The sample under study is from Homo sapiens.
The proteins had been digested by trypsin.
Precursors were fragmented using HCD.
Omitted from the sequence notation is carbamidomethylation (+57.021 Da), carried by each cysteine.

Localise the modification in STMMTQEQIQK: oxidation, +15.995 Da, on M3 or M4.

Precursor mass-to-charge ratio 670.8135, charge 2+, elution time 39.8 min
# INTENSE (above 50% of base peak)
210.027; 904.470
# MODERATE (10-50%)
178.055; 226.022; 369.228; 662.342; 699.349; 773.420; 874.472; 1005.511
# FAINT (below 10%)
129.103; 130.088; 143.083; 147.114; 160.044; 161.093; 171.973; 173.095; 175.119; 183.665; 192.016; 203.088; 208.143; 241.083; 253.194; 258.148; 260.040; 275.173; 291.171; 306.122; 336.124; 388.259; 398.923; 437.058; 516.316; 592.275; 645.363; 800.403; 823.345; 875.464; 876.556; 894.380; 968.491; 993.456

b3 at 336.124 and y8 at 1005.511 can be explained by M3 but not by M4. The modification is assigned to M3: STM(ox)MTQEQIQK.

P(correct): 99%
Interpreted peaks: 129.103 (y1-H2O), 130.088 (y1-NH3), 147.114 (y1), 161.093 (a2), 258.148 (y2-NH3), 275.173 (y2), 336.124 (b3), 388.259 (y3), 516.316 (y4), 645.363 (y5), 773.420 (y6), 874.472 (y7), 1005.511 (y8)